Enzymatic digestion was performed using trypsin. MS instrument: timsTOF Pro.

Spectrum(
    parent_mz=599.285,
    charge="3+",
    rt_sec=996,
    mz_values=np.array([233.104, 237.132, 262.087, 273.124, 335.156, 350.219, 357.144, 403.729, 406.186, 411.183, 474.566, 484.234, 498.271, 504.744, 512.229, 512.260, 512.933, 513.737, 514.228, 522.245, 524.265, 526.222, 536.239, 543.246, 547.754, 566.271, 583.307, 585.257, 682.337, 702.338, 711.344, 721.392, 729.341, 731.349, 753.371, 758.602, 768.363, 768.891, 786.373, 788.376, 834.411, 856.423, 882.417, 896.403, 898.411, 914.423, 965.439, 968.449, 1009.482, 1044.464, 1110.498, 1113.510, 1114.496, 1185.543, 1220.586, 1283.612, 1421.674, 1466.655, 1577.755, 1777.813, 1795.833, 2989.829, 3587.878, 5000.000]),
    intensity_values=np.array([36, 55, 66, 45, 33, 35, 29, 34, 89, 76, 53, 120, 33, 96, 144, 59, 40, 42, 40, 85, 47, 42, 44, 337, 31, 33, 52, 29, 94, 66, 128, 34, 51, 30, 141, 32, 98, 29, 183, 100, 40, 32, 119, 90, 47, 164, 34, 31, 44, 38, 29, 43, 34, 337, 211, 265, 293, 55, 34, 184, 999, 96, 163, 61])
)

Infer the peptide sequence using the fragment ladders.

With a charge of 3+, the precursor at m/z 599.285 amounts to 1794.833 Da as a neutral molecule.

With water plus a proton (19.018) as the starting point, the y ladder from the C-terminus reads:
y2 335.156: +316.138 = a gap, perhaps C(+57.02) + R
y3 406.186: +71.030 = A
y4 543.246: +137.060 = H
y 729.341: +186.095 = a gap, perhaps W, or S + V
y 786.373: +57.032 = G
y 914.423: +128.050 = Q
y 1114.496: +200.073 = a gap, perhaps A + E
y 1185.543: +71.047 = A
y 1421.674: +236.131 = a gap, perhaps H + V
End of the y ladder to MH+: 374.17 = an unread stretch

b series, read from the N-terminus, beginning at a proton (1.007):
b2 262.087: +261.080 = a gap, perhaps C(+57.02) + T, or M(+15.99) + N
b4 512.229: +250.142 = a gap, perhaps H + L/I
b6 682.337: +170.108 = a gap, perhaps A + V, or G + L/I
b7 753.371: +71.034 = A
b8 882.417: +129.046 = E

Between the cleavages of b 262.087 and y 1421.674, by the precursor mass: 113.09 = L/I
Between the cleavages of b 512.229 and y 1421.674, by the precursor mass: 137.06 = H
Between the cleavages of b 512.229 and y 1185.543, by the precursor mass: 99.08 = V

From these steps alone: [261.080]LHVAAEQG[186.095]HA[316.138]. Mass does not tell L from I, so L stands for either.

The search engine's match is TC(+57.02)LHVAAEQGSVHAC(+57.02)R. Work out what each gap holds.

TC(+57.02) weighs 261.078, for the gap of 261.080.
SV weighs 186.100, for the gap of 186.095.
C(+57.02)R weighs 316.132, for the gap of 316.138.
Peptide mass: 1794.825 Da (calculated).

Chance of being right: 99%
Assigned peaks: b2 (262.087); y2 (335.156); internal LHV (350.219); y3 (406.186); internal C(+57.02)LH (411.183); y13+++ (474.566); a4 (484.234); b4 (512.229); y14+++ (512.260); y9++ (522.245); y4-NH3 (526.222); y4 (543.246); b6 (682.337); y13-H2O++ (702.338); y13++ (711.344); y6 (729.341); b14++ (731.349); b7 (753.371); y7-H2O (768.363); y7 (786.373); b8 (882.417); y8-H2O (896.403); y8 (914.423); y10 (1114.496); y11 (1185.543); y13 (1421.674); p (1795.833)